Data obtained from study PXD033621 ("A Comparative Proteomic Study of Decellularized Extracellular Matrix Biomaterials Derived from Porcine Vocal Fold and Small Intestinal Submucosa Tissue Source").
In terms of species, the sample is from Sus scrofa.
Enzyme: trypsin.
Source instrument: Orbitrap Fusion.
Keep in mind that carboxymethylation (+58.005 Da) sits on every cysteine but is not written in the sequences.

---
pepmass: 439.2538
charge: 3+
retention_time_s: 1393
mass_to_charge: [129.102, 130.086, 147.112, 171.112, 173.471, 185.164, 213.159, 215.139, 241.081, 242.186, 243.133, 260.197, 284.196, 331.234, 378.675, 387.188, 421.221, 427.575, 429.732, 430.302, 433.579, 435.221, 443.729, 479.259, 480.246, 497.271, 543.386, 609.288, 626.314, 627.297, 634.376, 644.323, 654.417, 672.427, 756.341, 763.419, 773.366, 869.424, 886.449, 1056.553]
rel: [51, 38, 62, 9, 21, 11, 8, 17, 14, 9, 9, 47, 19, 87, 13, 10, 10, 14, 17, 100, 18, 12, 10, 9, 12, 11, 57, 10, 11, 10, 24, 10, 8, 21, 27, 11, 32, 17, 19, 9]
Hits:
1) KKEEEELVALK	99%
Calculated mass: 1314.7395 Da; Share of listed intensity explained: 83%; Neutral mass: 1314.740 Da
Peak assignments: 430.302 is y4+; 331.234 is y3+; 147.112 is y1+; 543.386 is y5+; 129.102 is b2++; 260.197 is y2+; 130.086 is y1-NH3+; 773.366 is b6+; 756.341 is b6-NH3+; 672.427 is y6+; 886.449 is b7+; 284.196 is int LVA; 433.579 is prec-NH3+++; 869.424 is b7-NH3+; 215.139 is int EL-CO; 378.675 is b6-NH3++; 185.164 is int LV-CO; 497.271 is b4-H2O+; 626.314 is b5-H2O+; 443.729 is b7++; 627.297 is b5-NH3+; 387.188 is b6++; 644.323 is b5+; 1056.553 is b9+; 242.186 is y2-H2O+; 243.133 is int EL; 171.112 is int VA; 654.417 is y6-H2O+; 213.159 is int LV